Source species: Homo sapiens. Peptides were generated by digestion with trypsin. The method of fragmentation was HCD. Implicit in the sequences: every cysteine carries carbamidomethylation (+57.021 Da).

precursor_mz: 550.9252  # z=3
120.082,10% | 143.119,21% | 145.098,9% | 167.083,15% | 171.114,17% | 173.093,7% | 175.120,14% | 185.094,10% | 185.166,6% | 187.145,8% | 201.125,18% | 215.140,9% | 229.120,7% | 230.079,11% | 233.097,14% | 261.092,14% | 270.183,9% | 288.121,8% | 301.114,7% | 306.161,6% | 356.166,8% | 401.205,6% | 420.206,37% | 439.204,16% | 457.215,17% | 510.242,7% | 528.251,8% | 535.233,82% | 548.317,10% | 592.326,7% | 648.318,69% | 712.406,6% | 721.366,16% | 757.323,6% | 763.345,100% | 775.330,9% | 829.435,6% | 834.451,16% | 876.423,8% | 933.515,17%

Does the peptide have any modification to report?
No, there is none to report.

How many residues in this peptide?
Residue count: 14.

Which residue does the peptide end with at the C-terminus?
Arginine, R.

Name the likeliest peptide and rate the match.
EMLTADNLDIDNMR (prob. 0.99)

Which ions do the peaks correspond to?
763.345 is y6 | 535.233 is y4 | 648.318 is y5 | 420.206 is y3 | 201.125 is internal LD-28 | 457.215 is b4-18 | 175.120 is y1 | 261.092 is b2 | 233.097 is a2 | 230.079 is internal DN | 215.140 is internal LT | 775.330 is b7 | 145.098 is internal TA-28 | 528.251 is b5-18 | 187.145 is internal LT-28 | 288.121 is internal TAD | 876.423 is y7 | 356.166 is b3-18 | 229.120 is internal LD | 173.093 is internal TA | 301.114 is internal ADN | 757.323 is b7-18 | 401.205 is internal LTAD | 306.161 is y2